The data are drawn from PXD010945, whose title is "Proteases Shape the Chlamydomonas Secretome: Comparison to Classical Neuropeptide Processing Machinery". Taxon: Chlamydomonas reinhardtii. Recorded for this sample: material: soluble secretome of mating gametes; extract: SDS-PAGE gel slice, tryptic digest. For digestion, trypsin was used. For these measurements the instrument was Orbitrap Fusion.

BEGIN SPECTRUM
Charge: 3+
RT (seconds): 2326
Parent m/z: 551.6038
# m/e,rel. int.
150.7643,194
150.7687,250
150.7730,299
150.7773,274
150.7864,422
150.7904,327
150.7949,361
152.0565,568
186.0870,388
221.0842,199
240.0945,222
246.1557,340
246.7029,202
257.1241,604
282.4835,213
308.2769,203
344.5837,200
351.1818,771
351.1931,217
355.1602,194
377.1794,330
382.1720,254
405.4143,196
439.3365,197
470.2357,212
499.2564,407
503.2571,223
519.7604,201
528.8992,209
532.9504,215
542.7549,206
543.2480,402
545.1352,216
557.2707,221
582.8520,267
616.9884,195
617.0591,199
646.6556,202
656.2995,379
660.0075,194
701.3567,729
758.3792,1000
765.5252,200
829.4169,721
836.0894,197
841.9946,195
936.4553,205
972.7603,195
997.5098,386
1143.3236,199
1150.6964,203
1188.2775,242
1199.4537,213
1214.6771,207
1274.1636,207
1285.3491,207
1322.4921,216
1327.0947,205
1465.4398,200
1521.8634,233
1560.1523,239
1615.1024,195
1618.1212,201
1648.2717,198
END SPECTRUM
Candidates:
  ANAAAAADPAAGPTAADAR - 99%
Elemental formula: C67H109N23O26; Calculated mass: 1651.7914 Da; Share of listed intensity explained: 37%; Backbone bonds with an ion: 9 of 18; Protein match: Importin N-terminal domain-containing protein (CHLRE_13g562450v5, A0A2K3CZ13); Location: 432-450
Interpreted peaks: 186.0870 b(2), 240.0945 b(3)-NH3, 246.1557 y(2), 257.1241 b(3), 351.1818 y(7)^2, 355.1602 int AADP, 382.1720 b(5)-NH3, 470.2357 b(6), 499.2564 y(11)^2, 503.2571 y(5), 656.2995 b(8), 701.3567 y(7), 758.3792 y(8), 829.4169 y(9), 997.5098 y(11)